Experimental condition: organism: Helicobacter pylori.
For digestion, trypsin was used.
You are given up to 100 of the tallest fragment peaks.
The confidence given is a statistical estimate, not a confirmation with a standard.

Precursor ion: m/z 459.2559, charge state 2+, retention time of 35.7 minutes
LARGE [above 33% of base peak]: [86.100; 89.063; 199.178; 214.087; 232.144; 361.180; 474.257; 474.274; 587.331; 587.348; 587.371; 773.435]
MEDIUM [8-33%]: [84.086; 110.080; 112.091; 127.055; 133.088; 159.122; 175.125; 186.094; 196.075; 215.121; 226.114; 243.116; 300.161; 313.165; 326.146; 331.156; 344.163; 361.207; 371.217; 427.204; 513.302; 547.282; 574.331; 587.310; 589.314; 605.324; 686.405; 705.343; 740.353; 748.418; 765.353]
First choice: GSSVLIEGR, 99%
Modifications: none; Chemical formula: C38H68N12O14; Error: -0.6 ppm; Intensity explained: 31%; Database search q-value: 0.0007; Protein: Single-stranded DNA-binding protein (ssb, O25841); Taxon: Helicobacter pylori; Neutral mass: 916.497 Da
What each peak is:
232.144 y2
331.156 b4
344.163 y3-NH3
361.180 y3
474.274 y4
587.348 y5
686.405 y6
773.435 y7